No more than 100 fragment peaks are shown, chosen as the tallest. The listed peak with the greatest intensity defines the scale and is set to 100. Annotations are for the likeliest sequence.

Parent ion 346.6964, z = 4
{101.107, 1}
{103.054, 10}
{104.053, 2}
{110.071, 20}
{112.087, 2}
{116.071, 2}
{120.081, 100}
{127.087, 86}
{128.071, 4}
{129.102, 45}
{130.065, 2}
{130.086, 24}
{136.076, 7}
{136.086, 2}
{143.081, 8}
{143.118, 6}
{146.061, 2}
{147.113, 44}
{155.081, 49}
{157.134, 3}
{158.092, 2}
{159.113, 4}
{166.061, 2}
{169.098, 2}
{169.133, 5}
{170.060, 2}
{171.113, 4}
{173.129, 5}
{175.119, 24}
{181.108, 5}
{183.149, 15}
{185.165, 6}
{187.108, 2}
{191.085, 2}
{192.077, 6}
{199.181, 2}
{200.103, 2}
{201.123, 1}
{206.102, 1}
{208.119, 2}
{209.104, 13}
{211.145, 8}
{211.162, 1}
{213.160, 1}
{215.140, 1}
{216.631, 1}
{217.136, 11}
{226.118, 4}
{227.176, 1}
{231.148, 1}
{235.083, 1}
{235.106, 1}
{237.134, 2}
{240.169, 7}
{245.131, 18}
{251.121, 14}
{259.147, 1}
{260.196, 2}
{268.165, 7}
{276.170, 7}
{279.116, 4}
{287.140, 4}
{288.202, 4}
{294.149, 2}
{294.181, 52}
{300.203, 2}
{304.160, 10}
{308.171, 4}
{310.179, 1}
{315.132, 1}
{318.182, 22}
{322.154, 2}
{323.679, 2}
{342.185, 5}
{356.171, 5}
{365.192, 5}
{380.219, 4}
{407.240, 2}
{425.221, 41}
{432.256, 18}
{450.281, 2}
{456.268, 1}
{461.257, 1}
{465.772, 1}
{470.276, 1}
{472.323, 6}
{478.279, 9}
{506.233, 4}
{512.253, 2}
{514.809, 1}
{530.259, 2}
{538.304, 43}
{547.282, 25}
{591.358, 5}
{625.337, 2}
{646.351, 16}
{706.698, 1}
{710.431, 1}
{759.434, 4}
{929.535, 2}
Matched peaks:
m/z 120.08: F immonium
m/z 547.28: y4
m/z 175.12: y1
m/z 110.07: H immonium
m/z 432.26: y3
m/z 646.35: y5
m/z 304.16: y2
m/z 365.19: internal AHVG
m/z 356.17: b3
m/z 380.22: y6 2+
m/z 759.43: y6
m/z 308.17: internal AHV
m/z 158.09: y1-NH3
m/z 929.54: y8
m/z 407.24: internal HVGL
m/z 112.09: R-NH3 immonium
m/z 512.25: b5
m/z 208.12: y3-NH3 2+
m/z 625.34: b6
m/z 530.26: y4-NH3
m/z 323.68: y5 2+
m/z 216.63: y3 2+
m/z 101.11: K immonium
m/z 456.27: y8-H2O 2+
m/z 514.81: y9 2+
Rank 1: FAHVGLLVDKER (prob. 0.90)
Modified residues: none; Formula: C63H102N18O17; Explained intensity: 27%; Source protein: Glutamate--tRNA ligase, mitochondrial (NCU00466, Q7RXX9); Location: 304-315

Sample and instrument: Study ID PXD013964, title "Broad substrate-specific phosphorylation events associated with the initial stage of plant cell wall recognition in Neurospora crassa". The sample was taken from Neurospora crassa. Sample conditions: strain: FGSC 2489; genotype: wild type; medium: Vogel's salts, pre-grown on 2% sucrose; treatment: glucomannodextrins; dose: 2 mM; time: 2 minute. The sample was digested using trypsin. Mass spectrometer used: Q Exactive.